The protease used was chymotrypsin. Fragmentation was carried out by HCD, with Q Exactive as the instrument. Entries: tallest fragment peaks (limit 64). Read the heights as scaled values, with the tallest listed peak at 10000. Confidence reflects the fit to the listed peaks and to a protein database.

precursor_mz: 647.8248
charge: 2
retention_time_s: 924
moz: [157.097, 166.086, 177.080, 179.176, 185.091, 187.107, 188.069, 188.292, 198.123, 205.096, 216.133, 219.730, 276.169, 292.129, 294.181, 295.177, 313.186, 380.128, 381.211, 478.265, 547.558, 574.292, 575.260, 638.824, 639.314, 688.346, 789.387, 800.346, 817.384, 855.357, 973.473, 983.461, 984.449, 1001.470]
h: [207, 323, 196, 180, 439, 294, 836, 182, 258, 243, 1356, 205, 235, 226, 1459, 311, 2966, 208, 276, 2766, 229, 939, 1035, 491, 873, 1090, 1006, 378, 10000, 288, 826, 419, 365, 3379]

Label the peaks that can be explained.
y1	166.086
y2	294.181
y3	381.211
y4	478.265
b5	575.260
b6	688.346
b7	817.384
b9	1001.470
y2-H2O	276.169
b9-H2O	983.461
b9-NH3	984.449
a7	789.387
a9	973.473
parent-H2O 2+	638.824
parent-NH3 2+	639.314
internal-PS-CO	157.097
internal-PS	185.091
internal-SK-H2O	198.123
internal-SK	216.133
internal-PSK-H2O	295.177
internal-PSK	313.186

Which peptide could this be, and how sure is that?
1) RGMTELEPSKF (0.99)

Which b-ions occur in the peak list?
b5, b6, b7 and b9.

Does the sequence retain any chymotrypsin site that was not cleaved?
Cleavage did not occur after L6; the total is 1.